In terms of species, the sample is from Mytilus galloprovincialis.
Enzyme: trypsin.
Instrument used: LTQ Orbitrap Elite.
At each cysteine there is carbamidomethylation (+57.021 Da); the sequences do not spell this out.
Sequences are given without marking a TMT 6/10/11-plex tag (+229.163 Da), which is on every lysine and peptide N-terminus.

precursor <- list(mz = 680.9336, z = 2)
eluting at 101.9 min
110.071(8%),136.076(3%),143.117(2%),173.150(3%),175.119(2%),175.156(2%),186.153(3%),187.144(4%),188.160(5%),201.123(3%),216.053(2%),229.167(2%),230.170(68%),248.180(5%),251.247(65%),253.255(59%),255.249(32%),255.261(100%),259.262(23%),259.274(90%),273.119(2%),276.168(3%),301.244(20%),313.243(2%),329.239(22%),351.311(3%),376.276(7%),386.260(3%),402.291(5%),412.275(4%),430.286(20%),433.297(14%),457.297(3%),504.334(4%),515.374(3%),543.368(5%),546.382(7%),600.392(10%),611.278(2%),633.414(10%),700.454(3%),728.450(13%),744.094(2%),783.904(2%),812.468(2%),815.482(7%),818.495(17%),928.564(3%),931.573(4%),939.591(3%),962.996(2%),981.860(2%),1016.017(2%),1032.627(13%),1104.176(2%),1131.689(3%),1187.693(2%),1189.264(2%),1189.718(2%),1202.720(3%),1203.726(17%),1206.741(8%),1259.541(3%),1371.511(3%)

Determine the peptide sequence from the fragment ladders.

Precursor: m/z 680.9336; charge: 2+; neutral mass: 1359.853 Da.

y series, read from the C-terminus, beginning at water plus a proton (19.018):
y1 376.276: +357.258 = K(+229.16)
y2 433.297: +57.021 = G
y3 546.382: +113.085 = L/I
y4 633.414: +87.032 = S
y6 818.495: +185.081 = a gap that could be A + N, or G + Q
y7 931.573: +113.078 = L/I
y8 1032.627: +101.054 = T
Intact peptide (MH+) less the final y ion: 328.23 = V with the terminal +229.16

Take a proton (1.007) as the start and read the b series from the N-terminus:
b1 329.239: +328.232 = V with the terminal +229.16
b2 430.286: +101.047 = T
b3 543.368: +113.082 = L/I
b4 600.392: +57.024 = G
b5 728.450: +128.058 = Q
b6 815.482: +87.032 = S
b7 928.564: +113.082 = L/I
Final b -> MH+ less water: 414.29 = a gap that could be G + K(+229.16)

The peptide VTLGQSLGK is the match, with a theoretical mass of 1359.849 Da. These steps cannot tell L from I.

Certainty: very high
Interpreted peaks: 230.170 intact tag, 273.119 int GQS, 301.244 a(1), 329.239 b(1), 376.276 y(1), 402.291 a(2), 412.275 b(2)-H2O, 430.286 b(2), 433.297 y(2), 515.374 a(3), 543.368 b(3), 546.382 y(3), 600.392 b(4), 633.414 y(4), 700.454 a(5), 728.450 b(5), 815.482 b(6), 818.495 y(6), 928.564 b(7), 931.573 y(7), 1032.627 y(8)